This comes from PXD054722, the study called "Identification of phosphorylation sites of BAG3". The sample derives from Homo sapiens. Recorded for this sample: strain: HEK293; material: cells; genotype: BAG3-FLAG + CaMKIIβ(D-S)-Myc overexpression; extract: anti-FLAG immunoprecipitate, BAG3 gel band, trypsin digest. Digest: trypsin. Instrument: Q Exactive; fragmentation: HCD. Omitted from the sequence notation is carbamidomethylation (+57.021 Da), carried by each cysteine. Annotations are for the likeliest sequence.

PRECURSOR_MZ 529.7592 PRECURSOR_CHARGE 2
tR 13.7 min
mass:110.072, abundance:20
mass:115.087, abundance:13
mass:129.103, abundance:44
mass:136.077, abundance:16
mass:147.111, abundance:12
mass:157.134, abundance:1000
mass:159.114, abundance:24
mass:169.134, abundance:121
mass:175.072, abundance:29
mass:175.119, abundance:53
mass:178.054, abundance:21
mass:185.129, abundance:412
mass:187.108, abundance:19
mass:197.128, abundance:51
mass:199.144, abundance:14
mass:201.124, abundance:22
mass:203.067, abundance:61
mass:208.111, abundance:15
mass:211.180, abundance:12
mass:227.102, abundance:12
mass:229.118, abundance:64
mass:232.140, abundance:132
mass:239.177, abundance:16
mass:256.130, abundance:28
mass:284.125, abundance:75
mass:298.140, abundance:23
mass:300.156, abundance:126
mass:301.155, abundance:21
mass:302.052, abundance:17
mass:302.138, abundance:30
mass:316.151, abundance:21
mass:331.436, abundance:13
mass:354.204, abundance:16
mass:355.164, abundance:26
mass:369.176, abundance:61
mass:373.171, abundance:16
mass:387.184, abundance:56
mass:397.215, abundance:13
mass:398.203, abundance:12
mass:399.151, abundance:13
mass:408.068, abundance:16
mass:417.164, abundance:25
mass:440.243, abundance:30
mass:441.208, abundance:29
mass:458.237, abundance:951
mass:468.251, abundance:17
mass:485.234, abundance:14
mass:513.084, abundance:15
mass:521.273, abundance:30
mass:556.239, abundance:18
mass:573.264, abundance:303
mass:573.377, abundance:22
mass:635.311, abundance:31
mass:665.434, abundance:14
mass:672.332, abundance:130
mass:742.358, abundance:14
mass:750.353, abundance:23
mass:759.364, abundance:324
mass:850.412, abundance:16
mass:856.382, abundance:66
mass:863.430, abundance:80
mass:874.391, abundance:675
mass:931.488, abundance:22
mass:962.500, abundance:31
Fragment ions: 157.134 a2, 159.114 internal-SV-CO, 175.072 internal-DS-CO, 175.119 y1, 185.129 b2, 187.108 internal-SV, 201.124 internal-LD-CO, 203.067 internal-DS, 227.102 internal-PE, 229.118 internal-LD, 232.140 y2, 284.125 internal-PEG, 298.140 internal-LDS-H2O, 300.156 b3, 302.138 internal-DSV, 316.151 internal-LDS, 369.176 b4-H2O, 387.184 b4, 399.151 internal-DPEG, 417.164 internal-DSVD, 441.208 y4-NH3, 458.237 y4, 468.251 b5-H2O, 485.234 y9-H2O²⁺, 556.239 y5-NH3, 573.264 y5, 672.332 y6, 759.364 y7, 856.382 y8-H2O, 874.391 y8
Putative IDs:
* ALDSVDPEGR [99%]
Mods: none | Calculated monoisotopic mass: 1057.5040 Da | Intensity explained: 85% | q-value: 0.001 | From protein: BAG family molecular chaperone regulator 3 (BAG3, O95817) | Residues: 464-473 | Peptide ends: one end was not made by the enzyme